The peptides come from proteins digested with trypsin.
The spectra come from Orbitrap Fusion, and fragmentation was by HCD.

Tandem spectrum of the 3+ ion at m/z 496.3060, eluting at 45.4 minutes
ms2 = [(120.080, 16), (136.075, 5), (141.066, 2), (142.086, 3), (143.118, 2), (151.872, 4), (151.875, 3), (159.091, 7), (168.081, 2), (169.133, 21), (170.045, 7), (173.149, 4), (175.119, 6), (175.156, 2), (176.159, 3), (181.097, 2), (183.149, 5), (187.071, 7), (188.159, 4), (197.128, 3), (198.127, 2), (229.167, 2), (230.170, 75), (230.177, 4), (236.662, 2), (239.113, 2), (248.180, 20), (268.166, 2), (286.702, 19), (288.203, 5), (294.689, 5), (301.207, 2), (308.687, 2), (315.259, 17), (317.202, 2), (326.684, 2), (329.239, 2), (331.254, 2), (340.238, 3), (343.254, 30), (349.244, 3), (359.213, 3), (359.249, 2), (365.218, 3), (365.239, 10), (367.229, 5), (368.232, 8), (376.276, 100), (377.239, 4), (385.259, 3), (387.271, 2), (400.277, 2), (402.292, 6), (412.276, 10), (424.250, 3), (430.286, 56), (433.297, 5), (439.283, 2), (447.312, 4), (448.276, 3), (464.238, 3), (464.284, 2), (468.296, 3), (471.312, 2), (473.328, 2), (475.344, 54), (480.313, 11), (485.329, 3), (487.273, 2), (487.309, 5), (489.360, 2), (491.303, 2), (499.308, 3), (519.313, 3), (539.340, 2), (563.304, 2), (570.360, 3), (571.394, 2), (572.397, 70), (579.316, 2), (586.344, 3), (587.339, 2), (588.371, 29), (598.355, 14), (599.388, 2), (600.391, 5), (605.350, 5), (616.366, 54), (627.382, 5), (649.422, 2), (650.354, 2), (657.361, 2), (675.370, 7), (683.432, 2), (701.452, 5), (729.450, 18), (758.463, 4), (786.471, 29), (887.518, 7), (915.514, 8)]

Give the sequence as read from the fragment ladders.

The precursor at m/z 496.3060 with charge 3+ has a neutral mass of 1485.896 Da.

y series, C-terminal residue first, counted from water plus a proton (19.018):
y1 376.276: +357.258 = K(+229.16)
y2 475.344: +99.068 = V
y3 572.397: +97.053 = P
y(n) 758.463: +186.066 = a gap (could be W, or A + D, or E + G, in either order)
The whole peptide (MH+) lies 728.44 above the last y ion, matching residues left unassigned

The b ions, taken from the N-terminus, build up from a proton (1.007):
b1 343.254: +342.247 = L/I with the terminal +229.16
b2 430.286: +87.032 = S
b3 616.366: +186.080 = W
b4 729.450: +113.084 = L/I
b5 786.471: +57.021 = G
b6 915.514: +129.043 = E
From the last b ion to the whole peptide (MH+, less water): 553.38 = residues left unassigned

[TMT6plex]-ISWLGEPVK[TMT6plex] is the matched peptide, and its calculated mass is 1485.896 Da. The mass differences alone cannot distinguish L from I.

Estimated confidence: 0.99
Assigned peaks: 159.091: imm W, 169.133: int. PV-CO, 187.071: int. GE, 197.128: int. PV, 230.170: tag ion, 286.702: y3++, 315.259: a1, 343.254: b1, 359.249: y1-NH3, 376.276: y1, 402.292: a2, 412.276: b2-H2O, 430.286: b2, 475.344: y2, 572.397: y3, 588.371: a3, 598.355: b3-H2O, 616.366: b3, 683.432: y4-H2O, 701.452: a4, 729.450: b4, 758.463: y5, 786.471: b5, 887.518: a6, 915.514: b6